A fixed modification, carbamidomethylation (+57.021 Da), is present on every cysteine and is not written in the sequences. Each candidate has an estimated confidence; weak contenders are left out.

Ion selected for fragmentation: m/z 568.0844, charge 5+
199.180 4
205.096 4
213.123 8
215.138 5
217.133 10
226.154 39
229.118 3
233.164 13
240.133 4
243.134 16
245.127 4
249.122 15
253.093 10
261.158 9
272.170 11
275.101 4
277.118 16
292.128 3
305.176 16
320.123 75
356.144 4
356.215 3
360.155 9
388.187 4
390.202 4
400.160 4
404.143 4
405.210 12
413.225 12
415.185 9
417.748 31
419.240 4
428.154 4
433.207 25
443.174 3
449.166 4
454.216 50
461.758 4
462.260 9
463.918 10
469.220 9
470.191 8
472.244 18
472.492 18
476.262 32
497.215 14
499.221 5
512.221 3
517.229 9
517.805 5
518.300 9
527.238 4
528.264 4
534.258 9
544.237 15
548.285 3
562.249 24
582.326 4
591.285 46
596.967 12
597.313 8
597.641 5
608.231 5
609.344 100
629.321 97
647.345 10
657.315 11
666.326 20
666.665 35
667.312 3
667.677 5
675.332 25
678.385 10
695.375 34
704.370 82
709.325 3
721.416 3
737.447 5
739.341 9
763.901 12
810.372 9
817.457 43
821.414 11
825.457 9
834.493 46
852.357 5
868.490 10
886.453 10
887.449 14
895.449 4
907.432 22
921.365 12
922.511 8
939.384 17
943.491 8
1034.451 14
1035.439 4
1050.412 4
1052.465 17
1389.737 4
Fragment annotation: 205.096 [b2], 215.138 [int LE-CO], 217.133 [int PF-CO], 226.154 [int PK], 229.118 [int DL], 233.164 [int LF-CO], 243.134 [int LE], 245.127 [int PF], 249.122 [int FE-CO], 253.093 [int DH], 261.158 [int LF], 277.118 [int FE], 292.128 [a3], 305.176 [y5²⁺], 320.123 [b3], 356.144 [int PEE], 356.215 [int LEL], 360.155 [int PFD], 390.202 [int ELF], 400.160 [int FDH], 405.210 [a4], 413.225 [y3], 417.748 [y7²⁺], 433.207 [b4], 443.174 [int PEES], 463.918 [y12³⁺], 497.215 [int PFDH], 517.805 [y9²⁺], 534.258 [a5], 544.237 [b5-H2O], 562.249 [b5], 582.326 [y10²⁺], 596.967 [y15³⁺], 609.344 [y5], 629.321 [y16³⁺], 657.315 [b6-H2O], 675.332 [b6], 695.375 [y12²⁺], 737.447 [y6], 763.901 [y13²⁺], 817.457 [y7-NH3], 821.414 [y14²⁺], 834.493 [y7], 943.491 [y16²⁺], 1389.737 [y12]
Proposed peptide: FGDLELFEPFDHPEESIPKPVHTR
Reliability: high
PTMs: none
Elemental formula: C131H190N32O39
Monoisotopic mass: 2835.3868 Da
Error: -0.4 ppm
Share of listed intensity explained: 56%
Backbone bonds with an ion: 16 of 23
Protein: Zinc finger CCHC domain-containing protein 8 (ZCCHC8, Q6NZY4)
Taxon: Homo sapiens
Observed mass: 2835.386 Da

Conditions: Taxon: Homo sapiens. Sample details: strain: K562; treatment: none (nuclear proteome); extract: nuclear extract, FASP digest; method: label-free, UPS2 spike-in. These are HCD spectra.